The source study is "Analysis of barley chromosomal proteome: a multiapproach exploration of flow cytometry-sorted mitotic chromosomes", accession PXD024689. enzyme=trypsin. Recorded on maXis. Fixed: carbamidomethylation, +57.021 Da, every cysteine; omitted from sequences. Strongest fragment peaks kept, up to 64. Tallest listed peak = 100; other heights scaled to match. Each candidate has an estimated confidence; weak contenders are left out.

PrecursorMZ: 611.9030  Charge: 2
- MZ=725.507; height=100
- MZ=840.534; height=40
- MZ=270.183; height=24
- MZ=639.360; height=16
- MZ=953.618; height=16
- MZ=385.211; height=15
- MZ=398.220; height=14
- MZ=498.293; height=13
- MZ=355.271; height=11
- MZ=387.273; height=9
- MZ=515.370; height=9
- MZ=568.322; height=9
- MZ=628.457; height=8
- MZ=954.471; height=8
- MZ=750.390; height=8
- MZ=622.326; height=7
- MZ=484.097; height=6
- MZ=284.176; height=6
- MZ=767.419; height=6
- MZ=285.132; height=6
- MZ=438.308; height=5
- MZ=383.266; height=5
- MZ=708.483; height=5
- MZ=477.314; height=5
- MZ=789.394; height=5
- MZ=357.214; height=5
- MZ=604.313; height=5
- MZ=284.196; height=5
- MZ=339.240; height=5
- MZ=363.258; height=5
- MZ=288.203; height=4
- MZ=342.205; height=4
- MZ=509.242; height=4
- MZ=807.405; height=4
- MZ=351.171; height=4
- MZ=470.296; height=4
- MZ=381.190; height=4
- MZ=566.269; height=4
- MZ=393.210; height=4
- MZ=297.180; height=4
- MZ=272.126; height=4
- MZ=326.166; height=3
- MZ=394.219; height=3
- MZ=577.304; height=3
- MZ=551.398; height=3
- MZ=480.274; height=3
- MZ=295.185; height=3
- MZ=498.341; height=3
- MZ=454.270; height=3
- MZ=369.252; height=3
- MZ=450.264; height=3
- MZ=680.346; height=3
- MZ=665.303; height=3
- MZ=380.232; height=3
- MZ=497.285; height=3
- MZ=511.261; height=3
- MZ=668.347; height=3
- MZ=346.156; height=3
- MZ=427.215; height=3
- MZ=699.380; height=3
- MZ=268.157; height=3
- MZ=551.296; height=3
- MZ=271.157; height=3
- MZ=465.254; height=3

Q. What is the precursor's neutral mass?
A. 1221.791 Da, calculated as (m/z − 1.00728) × 2.

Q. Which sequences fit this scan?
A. VGIIDPLKVIR
P(correct): 99%

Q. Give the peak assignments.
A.
270.183 b3
284.196 internal GII
288.203 y2
339.240 internal PLK
342.205 internal IID
355.271 a4
363.258 y6++
383.266 b4
387.273 y3
438.308 internal PLKV
454.270 internal DPLK
470.296 a5
477.314 y8++
498.293 b5
498.341 y4-NH3
515.370 y4
551.398 internal PLKVI
628.457 y5
708.483 y6-NH3
725.507 y6
840.534 y7
953.618 y8

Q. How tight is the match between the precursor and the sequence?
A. Error +8.6 ppm vs. calculated m/z 611.8977.

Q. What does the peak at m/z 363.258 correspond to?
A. The signal at m/z 363.258 corresponds to y6++, namely the last 6 residues (PLKVIR), charge 2+.

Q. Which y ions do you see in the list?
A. y2, y3, y4, y5, y6, y7 and y8.